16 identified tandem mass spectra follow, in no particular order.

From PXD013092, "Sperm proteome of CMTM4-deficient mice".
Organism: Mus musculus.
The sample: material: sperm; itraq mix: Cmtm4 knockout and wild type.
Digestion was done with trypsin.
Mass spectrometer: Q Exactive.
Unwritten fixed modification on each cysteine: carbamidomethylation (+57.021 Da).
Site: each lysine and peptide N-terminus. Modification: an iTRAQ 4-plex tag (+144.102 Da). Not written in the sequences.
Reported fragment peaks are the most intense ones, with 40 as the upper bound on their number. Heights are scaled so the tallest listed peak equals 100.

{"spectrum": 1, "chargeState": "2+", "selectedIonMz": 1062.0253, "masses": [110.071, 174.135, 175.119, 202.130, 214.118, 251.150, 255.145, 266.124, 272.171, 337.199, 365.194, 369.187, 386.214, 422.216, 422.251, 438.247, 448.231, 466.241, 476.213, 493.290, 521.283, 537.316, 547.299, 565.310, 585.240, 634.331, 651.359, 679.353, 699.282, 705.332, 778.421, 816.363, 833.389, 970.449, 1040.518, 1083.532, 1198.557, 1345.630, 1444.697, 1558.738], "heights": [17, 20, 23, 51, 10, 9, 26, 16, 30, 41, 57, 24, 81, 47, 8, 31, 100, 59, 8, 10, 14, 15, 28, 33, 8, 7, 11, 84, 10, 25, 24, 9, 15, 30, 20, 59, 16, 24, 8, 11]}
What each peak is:
m/z 175.119: y1
m/z 272.171: y2
m/z 386.214: y3
m/z 705.332: y6
m/z 833.389: y7
m/z 970.449: y8
m/z 1083.532: y9
m/z 1198.557: y10
m/z 1345.630: y11
m/z 1444.697: y12
m/z 1558.738: y13
m/z 202.130: b1
m/z 365.194: b2
m/z 466.241: b3
m/z 565.310: b4
m/z 679.353: b5
m/z 778.421: b6
m/z 1040.518: b8
m/z 255.145: y2-NH3
m/z 369.187: y3-NH3
m/z 816.363: y7-NH3
m/z 448.231: b3-H2O
m/z 547.299: b4-H2O
m/z 174.135: a1
m/z 337.199: a2
m/z 438.247: a3
m/z 537.316: a4
m/z 651.359: a5
m/z 214.118: internal VN
m/z 251.150: internal IH
m/z 266.124: internal HQ
m/z 476.213: internal NVFD
m/z 110.071: Imm-H
Potential peptides:
- GYTVNVFDIHQGFDNPR (99%)
Molecular formula: C93[13C]3H139N26[15N]O28
Explained intensity: 91%
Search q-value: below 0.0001
Species: Mus musculus

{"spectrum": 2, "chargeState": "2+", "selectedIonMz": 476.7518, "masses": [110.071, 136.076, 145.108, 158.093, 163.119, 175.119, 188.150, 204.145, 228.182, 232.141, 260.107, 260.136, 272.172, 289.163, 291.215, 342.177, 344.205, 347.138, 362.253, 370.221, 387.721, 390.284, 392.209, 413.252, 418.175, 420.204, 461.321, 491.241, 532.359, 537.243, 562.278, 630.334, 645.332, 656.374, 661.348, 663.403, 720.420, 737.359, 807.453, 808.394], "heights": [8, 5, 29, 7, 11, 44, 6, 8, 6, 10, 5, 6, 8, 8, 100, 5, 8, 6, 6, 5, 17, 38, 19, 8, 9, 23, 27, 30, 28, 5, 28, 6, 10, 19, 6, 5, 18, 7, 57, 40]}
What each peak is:
m/z 175.119: y1
m/z 737.359: y6
m/z 344.205: b2
m/z 158.093: y1-NH3
m/z 188.150: a1
m/z 145.108: whole tag
Potential peptides:
- AQSFAER (90%)
Molecular formula: C38[13C]3H65N12[15N]O13
Explained intensity: 15%
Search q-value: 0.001
Species: Mus musculus

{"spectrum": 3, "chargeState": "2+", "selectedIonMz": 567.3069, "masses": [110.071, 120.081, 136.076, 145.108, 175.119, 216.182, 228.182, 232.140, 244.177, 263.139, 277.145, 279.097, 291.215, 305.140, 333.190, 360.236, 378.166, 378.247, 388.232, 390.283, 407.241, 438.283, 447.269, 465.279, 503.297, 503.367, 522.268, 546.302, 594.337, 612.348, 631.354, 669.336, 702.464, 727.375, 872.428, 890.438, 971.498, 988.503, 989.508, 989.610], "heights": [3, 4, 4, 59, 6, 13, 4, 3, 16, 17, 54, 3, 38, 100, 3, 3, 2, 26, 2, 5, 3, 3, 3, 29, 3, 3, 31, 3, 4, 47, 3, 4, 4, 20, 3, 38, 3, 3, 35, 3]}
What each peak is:
m/z 291.215: y1
m/z 378.247: y2
m/z 465.279: y3
m/z 612.348: y4
m/z 727.375: y5
m/z 890.438: y6
m/z 244.177: b1
m/z 407.241: b2
m/z 522.268: b3
m/z 669.336: b4
m/z 360.236: y2-H2O
m/z 447.269: y3-H2O
m/z 594.337: y4-H2O
m/z 872.428: y6-H2O
m/z 216.182: a1
m/z 279.097: internal YD
m/z 120.081: Imm-F
m/z 136.076: Imm-Y
m/z 145.108: whole tag
Potential peptides:
- VYDFSSK (99%)
Molecular formula: C47[13C]6H80N10[15N]2O15
Explained intensity: 57%
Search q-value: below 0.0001
Species: Mus musculus

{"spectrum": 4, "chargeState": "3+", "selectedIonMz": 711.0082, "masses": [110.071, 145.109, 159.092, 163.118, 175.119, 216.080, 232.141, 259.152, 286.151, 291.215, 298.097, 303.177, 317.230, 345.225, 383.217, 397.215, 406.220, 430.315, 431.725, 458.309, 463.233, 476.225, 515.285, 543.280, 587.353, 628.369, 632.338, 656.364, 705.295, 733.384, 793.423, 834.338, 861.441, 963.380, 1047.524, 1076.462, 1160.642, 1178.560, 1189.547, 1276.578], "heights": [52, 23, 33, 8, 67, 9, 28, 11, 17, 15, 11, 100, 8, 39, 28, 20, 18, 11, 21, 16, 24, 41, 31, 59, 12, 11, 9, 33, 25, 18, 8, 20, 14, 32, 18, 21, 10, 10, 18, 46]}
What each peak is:
m/z 175.119: y1
m/z 303.177: y2
m/z 632.338: y5
m/z 733.384: y6
m/z 861.441: y7
m/z 1047.524: y8
m/z 1178.560: y9
m/z 259.152: b1
m/z 406.220: b2
m/z 543.280: b3
m/z 656.364: b4
m/z 793.423: b5
m/z 397.215: b5++
m/z 286.151: y2-NH3
m/z 515.285: a3
m/z 628.369: a4
m/z 298.097: internal HC
m/z 110.071: Imm-H
m/z 159.092: Imm-W
m/z 145.109: whole tag
Potential peptides:
- NFHIHCMWQTTLDQR (99%)
Molecular formula: C90[13C]3H139N28[15N]O25S2
Explained intensity: 57%
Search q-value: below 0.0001
Species: Mus musculus

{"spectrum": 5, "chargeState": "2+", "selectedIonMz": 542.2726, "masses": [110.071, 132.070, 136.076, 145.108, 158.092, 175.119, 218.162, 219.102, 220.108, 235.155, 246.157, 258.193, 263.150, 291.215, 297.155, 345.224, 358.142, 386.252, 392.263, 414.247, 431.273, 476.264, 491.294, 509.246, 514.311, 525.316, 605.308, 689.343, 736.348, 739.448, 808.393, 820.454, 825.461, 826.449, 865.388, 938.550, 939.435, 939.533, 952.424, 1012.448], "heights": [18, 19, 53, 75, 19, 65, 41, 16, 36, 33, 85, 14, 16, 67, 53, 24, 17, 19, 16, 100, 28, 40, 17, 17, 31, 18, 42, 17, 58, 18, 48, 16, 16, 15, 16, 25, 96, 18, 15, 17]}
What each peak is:
m/z 175.119: y1
m/z 509.246: y4
m/z 808.393: y7
m/z 689.343: b5
m/z 158.092: y1-NH3
m/z 136.076: Imm-Y
m/z 145.108: whole tag
Potential peptides:
- MGLENYGR (99%)
Molecular formula: C43[13C]3H74N13[15N]O14S
Explained intensity: 22%
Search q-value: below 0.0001
Species: Mus musculus

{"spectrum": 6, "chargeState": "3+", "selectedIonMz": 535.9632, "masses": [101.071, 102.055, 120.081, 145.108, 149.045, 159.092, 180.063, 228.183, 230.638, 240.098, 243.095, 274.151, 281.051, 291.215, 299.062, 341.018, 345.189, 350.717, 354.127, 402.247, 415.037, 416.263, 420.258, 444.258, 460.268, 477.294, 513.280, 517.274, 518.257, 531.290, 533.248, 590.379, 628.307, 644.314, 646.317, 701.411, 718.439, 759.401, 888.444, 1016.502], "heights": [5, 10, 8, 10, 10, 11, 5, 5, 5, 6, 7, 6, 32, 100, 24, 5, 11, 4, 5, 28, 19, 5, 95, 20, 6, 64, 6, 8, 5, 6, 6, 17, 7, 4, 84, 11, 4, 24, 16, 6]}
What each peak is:
m/z 291.215: y1
m/z 477.294: y2
m/z 590.379: y3
m/z 718.439: y4
m/z 274.151: b1
m/z 345.189: b2
m/z 444.258: b3
m/z 531.290: b4
m/z 646.317: b5
m/z 759.401: b6
m/z 888.444: b7
m/z 1016.502: b8
m/z 460.268: y2-NH3
m/z 230.638: y2-NH3++
m/z 701.411: y4-NH3
m/z 513.280: b4-H2O
m/z 628.307: b5-H2O
m/z 416.263: a3
m/z 101.071: Imm-Q
m/z 102.055: Imm-E
m/z 159.092: Imm-W
m/z 145.108: whole tag
Potential peptides:
- EAVSDLEQLWK (99%)
Molecular formula: C67[13C]6H116N16[15N]2O22
Explained intensity: 61%
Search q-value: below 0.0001
Species: Mus musculus

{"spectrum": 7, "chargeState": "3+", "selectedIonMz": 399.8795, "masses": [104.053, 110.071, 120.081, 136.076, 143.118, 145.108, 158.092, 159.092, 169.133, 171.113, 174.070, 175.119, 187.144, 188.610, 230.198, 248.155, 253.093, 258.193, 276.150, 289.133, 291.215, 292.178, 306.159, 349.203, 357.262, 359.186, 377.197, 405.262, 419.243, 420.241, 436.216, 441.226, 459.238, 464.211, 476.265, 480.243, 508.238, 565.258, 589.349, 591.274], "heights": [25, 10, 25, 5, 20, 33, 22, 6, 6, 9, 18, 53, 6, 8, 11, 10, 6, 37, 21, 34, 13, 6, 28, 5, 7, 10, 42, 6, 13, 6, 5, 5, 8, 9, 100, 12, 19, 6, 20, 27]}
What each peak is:
m/z 175.119: y1
m/z 306.159: y2
m/z 419.243: y3
m/z 476.265: y4
m/z 589.349: y5
m/z 276.150: b1
m/z 377.197: b2
m/z 508.238: b3
m/z 158.092: y1-NH3
m/z 289.133: y2-NH3
m/z 459.238: y4-NH3
m/z 359.186: b2-H2O
m/z 591.274: b4-H2O
m/z 248.155: a1
m/z 349.203: a2
m/z 480.243: a3
m/z 143.118: internal LG-CO
m/z 171.113: internal LG
m/z 104.053: Imm-M
m/z 145.108: whole tag
Potential peptides:
- MTMTLGLMR (99%)
Molecular formula: C47[13C]3H92N13[15N]O13S3
Explained intensity: 72%
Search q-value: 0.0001
Species: Mus musculus

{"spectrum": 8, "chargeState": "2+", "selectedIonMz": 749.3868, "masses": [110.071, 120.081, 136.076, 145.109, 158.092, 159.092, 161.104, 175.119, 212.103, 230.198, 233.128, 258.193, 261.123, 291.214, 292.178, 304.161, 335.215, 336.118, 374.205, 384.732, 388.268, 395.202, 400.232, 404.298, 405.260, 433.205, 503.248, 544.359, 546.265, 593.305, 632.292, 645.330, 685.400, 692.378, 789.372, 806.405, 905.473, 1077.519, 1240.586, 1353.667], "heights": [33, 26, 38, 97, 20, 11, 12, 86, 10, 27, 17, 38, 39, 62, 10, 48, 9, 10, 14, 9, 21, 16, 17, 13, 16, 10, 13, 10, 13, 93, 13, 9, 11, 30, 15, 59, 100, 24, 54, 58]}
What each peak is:
m/z 175.119: y1
m/z 304.161: y2
m/z 433.205: y3
m/z 806.405: y6
m/z 905.473: y7
m/z 1077.519: y9
m/z 1240.586: y10
m/z 258.193: b1
m/z 593.305: b4
m/z 692.378: b5
m/z 158.092: y1-NH3
m/z 789.372: y6-NH3
m/z 230.198: a1
m/z 233.128: internal PY-CO
m/z 261.123: internal PY
m/z 336.118: internal YGD
m/z 374.205: internal PYI
m/z 503.248: internal PYIE
m/z 632.292: internal PYIEE
m/z 136.076: Imm-Y
m/z 145.109: whole tag
Potential peptides:
- LYGDVPYIEER (99%)
Molecular formula: C66[13C]3H104N15[15N]O21
Explained intensity: 70%
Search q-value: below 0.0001
Species: Mus musculus

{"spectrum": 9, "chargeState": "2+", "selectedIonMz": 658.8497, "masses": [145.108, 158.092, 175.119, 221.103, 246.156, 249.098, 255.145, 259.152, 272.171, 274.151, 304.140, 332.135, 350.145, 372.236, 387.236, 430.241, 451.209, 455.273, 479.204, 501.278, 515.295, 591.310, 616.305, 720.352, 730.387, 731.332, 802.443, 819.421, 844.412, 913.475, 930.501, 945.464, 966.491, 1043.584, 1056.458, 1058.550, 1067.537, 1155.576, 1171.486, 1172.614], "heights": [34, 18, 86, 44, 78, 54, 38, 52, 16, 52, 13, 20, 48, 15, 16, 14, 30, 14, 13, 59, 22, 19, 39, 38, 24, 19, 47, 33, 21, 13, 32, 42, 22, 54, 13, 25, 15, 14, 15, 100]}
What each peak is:
m/z 175.119: y1
m/z 272.171: y2
m/z 430.241: y4
m/z 501.278: y5
m/z 616.305: y6
m/z 731.332: y7
m/z 844.412: y8
m/z 945.464: y9
m/z 1058.550: y10
m/z 259.152: b1
m/z 372.236: b2
m/z 158.092: y1-NH3
m/z 255.145: y2-NH3
m/z 455.273: b3-H2O
m/z 145.108: whole tag
Potential peptides:
- NITLDDASAPR (99%)
Molecular formula: C52[13C]3H93N16[15N]O20
Explained intensity: 37%
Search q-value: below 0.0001
Species: Mus musculus

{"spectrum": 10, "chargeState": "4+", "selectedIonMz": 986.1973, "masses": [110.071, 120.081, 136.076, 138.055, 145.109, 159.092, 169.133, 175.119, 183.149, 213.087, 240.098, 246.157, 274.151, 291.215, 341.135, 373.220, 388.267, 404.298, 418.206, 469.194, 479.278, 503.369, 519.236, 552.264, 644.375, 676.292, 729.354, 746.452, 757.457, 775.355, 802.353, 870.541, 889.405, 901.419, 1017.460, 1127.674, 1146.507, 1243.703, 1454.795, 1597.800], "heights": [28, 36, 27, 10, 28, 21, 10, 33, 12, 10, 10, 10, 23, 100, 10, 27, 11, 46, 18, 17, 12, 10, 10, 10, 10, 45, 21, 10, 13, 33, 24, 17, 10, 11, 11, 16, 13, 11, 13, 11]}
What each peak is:
m/z 291.215: y1
m/z 404.298: y2
m/z 503.369: y3
m/z 746.452: y5
m/z 246.157: b1
m/z 418.206: b3
m/z 676.292: b5
m/z 775.355: b6
m/z 889.405: b7
m/z 1017.460: b8
m/z 1146.507: b9
m/z 110.071: Imm-H
m/z 120.081: Imm-F
m/z 159.092: Imm-W
m/z 145.109: whole tag
Potential peptides:
- TGDEEVNQEFINMNESDAHAFDDEWQNEVLK (90%)
Molecular formula: C163[13C]6H249N43[15N]2O62S
Explained intensity: 53%
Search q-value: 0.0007
Species: Mus musculus

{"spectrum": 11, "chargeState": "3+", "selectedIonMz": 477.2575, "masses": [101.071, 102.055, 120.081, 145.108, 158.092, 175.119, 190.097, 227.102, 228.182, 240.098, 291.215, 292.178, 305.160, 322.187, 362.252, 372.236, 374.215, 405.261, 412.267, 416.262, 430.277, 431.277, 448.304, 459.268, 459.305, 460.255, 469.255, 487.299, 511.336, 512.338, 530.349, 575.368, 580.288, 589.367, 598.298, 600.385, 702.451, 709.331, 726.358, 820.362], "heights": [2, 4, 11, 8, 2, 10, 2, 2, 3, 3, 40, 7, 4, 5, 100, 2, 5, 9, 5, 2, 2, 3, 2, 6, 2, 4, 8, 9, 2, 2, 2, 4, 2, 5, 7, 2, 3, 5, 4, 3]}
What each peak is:
m/z 175.119: y1
m/z 322.187: y2
m/z 469.255: y3
m/z 598.298: y4
m/z 726.358: y5
m/z 292.178: b1
m/z 405.261: b2
m/z 575.368: b4
m/z 158.092: y1-NH3
m/z 305.160: y2-NH3
m/z 580.288: y4-H2O
m/z 709.331: y5-NH3
m/z 448.304: a3
m/z 101.071: Imm-Q
m/z 102.055: Imm-E
m/z 120.081: Imm-F
m/z 145.108: whole tag
Potential peptides:
- FIAVEQEFFR (99%)
Molecular formula: C66[13C]3H100N15[15N]O17
Explained intensity: 31%
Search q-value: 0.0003
Species: Mus musculus

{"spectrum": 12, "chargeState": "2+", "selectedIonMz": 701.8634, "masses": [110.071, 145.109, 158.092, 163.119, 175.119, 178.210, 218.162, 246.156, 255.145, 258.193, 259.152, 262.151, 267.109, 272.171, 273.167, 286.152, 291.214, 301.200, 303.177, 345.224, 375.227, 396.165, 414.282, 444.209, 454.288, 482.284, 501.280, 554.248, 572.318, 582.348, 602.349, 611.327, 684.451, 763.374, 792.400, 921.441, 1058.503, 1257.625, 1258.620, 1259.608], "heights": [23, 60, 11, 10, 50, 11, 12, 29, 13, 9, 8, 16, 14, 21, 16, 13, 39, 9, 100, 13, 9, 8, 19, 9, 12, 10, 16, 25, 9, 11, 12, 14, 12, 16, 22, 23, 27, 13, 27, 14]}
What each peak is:
m/z 175.119: y1
m/z 303.177: y2
m/z 792.400: y6
m/z 921.441: y7
m/z 1058.503: y8
m/z 246.156: b1
m/z 345.224: b2
m/z 482.284: b3
m/z 611.327: b4
m/z 158.092: y1-NH3
m/z 286.152: y2-NH3
m/z 218.162: a1
m/z 454.288: a3
m/z 267.109: internal HE
m/z 110.071: Imm-H
m/z 145.109: whole tag
Potential peptides:
- TVHEFINDQR (99%)
Molecular formula: C58[13C]3H95N18[15N]O19
Explained intensity: 55%
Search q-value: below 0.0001
Species: Mus musculus

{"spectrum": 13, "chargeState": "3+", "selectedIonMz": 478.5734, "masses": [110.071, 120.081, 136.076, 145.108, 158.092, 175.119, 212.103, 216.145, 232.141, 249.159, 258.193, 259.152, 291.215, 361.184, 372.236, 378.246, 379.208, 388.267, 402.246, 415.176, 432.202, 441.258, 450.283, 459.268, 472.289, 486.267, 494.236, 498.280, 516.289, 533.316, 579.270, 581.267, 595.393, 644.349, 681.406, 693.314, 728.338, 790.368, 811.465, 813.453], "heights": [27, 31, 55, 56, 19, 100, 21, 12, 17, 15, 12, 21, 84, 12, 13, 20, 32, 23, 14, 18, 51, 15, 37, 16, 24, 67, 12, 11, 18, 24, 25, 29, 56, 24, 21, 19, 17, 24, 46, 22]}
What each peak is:
m/z 175.119: y1
m/z 432.202: y3
m/z 579.270: y4
m/z 693.314: y5
m/z 790.368: y6
m/z 259.152: b1
m/z 372.236: b2
m/z 459.268: b3
m/z 516.289: b4
m/z 644.349: b5
m/z 158.092: y1-NH3
m/z 415.176: y3-NH3
m/z 441.258: b3-H2O
m/z 498.280: b4-H2O
m/z 120.081: Imm-F
m/z 145.108: whole tag
Potential peptides:
- NLSGQPNFPCR (99%)
Molecular formula: C58[13C]3H96N19[15N]O18S
Explained intensity: 40%
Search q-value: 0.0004
Species: Mus musculus

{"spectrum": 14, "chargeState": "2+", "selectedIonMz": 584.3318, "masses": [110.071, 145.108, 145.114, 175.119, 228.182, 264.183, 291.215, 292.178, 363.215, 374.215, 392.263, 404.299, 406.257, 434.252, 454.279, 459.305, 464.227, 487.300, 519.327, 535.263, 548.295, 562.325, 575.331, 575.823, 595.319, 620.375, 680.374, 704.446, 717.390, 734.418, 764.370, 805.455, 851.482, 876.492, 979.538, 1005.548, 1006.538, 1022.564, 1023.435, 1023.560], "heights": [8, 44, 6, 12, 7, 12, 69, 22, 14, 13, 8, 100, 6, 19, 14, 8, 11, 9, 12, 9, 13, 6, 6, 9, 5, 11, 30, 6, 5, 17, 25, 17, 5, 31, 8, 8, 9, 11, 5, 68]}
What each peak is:
m/z 291.215: y1
m/z 404.299: y2
m/z 519.327: y3
m/z 620.375: y4
m/z 734.418: y5
m/z 805.455: y6
m/z 876.492: y7
m/z 292.178: b1
m/z 363.215: b2
m/z 434.252: b3
m/z 548.295: b4
m/z 764.370: b6
m/z 717.390: y5-NH3
m/z 264.183: a1
m/z 406.257: a3
m/z 575.331: prec-H2O++
m/z 575.823: prec-NH3++
m/z 145.108: whole tag
Potential peptides:
- FAANTDLK (99%)
Molecular formula: C47[13C]6H86N12[15N]2O15
Explained intensity: 62%
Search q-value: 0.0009
Species: Mus musculus

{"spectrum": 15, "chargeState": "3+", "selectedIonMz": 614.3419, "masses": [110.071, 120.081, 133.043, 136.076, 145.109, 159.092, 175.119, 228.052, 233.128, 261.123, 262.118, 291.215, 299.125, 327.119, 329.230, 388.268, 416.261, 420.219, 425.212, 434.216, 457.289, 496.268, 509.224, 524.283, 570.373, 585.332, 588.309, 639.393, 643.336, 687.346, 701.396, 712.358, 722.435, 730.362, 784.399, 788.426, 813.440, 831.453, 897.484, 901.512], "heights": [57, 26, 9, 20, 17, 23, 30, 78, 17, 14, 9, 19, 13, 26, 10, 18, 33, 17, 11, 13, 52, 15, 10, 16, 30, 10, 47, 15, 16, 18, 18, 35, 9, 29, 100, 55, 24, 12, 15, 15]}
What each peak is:
m/z 175.119: y1
m/z 524.283: y4
m/z 687.346: y5
m/z 784.399: y6
m/z 897.484: y7
m/z 813.440: y13++
m/z 329.230: b2
m/z 457.289: b3
m/z 570.373: b4
m/z 831.453: b6
m/z 133.043: Imm-C(cam)
m/z 136.076: Imm-Y
m/z 145.109: whole tag
Potential peptides:
- ALQLCTLLPYYSVR (99%)
Molecular formula: C82[13C]3H137N20[15N]O22S
Explained intensity: 35%
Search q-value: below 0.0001

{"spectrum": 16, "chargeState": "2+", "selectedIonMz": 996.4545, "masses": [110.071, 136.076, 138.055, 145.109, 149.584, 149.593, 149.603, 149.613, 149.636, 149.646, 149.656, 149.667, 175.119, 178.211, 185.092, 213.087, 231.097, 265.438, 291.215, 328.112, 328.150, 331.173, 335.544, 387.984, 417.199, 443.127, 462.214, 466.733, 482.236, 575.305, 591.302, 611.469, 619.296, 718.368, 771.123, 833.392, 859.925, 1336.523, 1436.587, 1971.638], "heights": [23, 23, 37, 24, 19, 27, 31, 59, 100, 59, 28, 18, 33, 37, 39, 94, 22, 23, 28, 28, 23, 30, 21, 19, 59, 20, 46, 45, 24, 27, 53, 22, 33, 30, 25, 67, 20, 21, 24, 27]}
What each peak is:
m/z 231.097: y2
m/z 328.150: y3
m/z 482.236: b3
m/z 619.296: b4
m/z 718.368: b5
m/z 833.392: b6
m/z 213.087: y2-H2O
m/z 591.302: a4
m/z 328.112: internal DPD
m/z 110.071: Imm-H
m/z 136.076: Imm-Y
m/z 145.109: whole tag
Potential peptides:
- SYSHVDVMQNIMDPDP (90%)
Molecular formula: C82[13C]3H130N21[15N]O29S2
Explained intensity: 32%
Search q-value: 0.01
Species: Mus musculus